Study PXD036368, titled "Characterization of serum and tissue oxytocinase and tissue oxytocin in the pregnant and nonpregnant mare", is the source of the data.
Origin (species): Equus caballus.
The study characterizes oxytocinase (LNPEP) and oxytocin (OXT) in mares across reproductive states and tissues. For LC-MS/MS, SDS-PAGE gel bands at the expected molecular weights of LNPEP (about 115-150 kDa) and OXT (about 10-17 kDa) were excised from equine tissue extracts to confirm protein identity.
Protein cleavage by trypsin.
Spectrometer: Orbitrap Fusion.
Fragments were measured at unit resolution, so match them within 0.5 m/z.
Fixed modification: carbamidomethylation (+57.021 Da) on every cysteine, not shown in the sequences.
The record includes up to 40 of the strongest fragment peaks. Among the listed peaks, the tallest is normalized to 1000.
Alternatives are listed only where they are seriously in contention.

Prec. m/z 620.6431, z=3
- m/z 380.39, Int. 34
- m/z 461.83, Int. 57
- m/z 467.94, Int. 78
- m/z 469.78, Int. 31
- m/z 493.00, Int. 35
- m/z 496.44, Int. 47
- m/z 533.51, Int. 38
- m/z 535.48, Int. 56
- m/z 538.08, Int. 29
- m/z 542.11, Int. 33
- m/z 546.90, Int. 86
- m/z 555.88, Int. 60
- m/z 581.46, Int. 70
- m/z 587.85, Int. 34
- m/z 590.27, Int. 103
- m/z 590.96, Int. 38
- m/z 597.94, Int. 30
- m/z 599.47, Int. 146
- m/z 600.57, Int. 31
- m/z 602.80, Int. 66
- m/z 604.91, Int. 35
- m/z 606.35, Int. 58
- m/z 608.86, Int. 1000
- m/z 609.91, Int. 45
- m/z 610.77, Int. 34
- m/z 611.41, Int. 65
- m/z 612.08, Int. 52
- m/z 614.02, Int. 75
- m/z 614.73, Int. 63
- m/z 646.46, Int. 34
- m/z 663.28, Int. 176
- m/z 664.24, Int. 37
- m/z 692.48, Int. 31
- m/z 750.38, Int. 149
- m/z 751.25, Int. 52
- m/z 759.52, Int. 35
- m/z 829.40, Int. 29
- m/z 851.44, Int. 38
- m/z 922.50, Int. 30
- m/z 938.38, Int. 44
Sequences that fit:
1. IPAHQVLYSTSGEDASGK | 0.99
Monoisotopic mass: 1858.9061 Da
Precursor mass error: +0.7 ppm
Bonds covered: 8 of 17
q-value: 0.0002
Protein's organism: Equus caballus
Observed mass: 1858.907 Da
Order not shown by the fragments: I1-V6, D14-K18
Assignments:
- m/z 380.39, Int. 34 = unassigned
- m/z 461.83, Int. 57 = unassigned
- m/z 467.94, Int. 78 = unassigned
- m/z 469.78, Int. 31 = y10(2+)
- m/z 493.00, Int. 35 = unassigned
- m/z 496.44, Int. 47 = unassigned
- m/z 533.51, Int. 38 = unassigned
- m/z 535.48, Int. 56 = unassigned
- m/z 538.08, Int. 29 = unassigned
- m/z 542.11, Int. 33 = unassigned
- m/z 546.90, Int. 86 = b10-H2O(2+)
- m/z 555.88, Int. 60 = b10(2+)
- m/z 581.46, Int. 70 = unassigned
- m/z 587.85, Int. 34 = unassigned
- m/z 590.27, Int. 103 = b11-H2O(2+)
- m/z 590.96, Int. 38 = unassigned
- m/z 597.94, Int. 30 = unassigned
- m/z 599.47, Int. 146 = b11(2+)
- m/z 600.57, Int. 31 = unassigned
- m/z 602.80, Int. 66 = unassigned
- m/z 604.91, Int. 35 = unassigned
- m/z 606.35, Int. 58 = y6
- m/z 608.86, Int. 1000 = unassigned
- m/z 609.91, Int. 45 = unassigned
- m/z 610.77, Int. 34 = unassigned
- m/z 611.41, Int. 65 = unassigned
- m/z 612.08, Int. 52 = unassigned
- m/z 614.02, Int. 75 = unassigned
- m/z 614.73, Int. 63 = unassigned
- m/z 646.46, Int. 34 = b6
- m/z 663.28, Int. 176 = y7
- m/z 664.24, Int. 37 = y7 isotope
- m/z 692.48, Int. 31 = b13(2+)
- m/z 750.38, Int. 149 = y8
- m/z 751.25, Int. 52 = y8 isotope
- m/z 759.52, Int. 35 = b7
- m/z 829.40, Int. 29 = unassigned
- m/z 851.44, Int. 38 = y9
- m/z 922.50, Int. 30 = b8
- m/z 938.38, Int. 44 = y10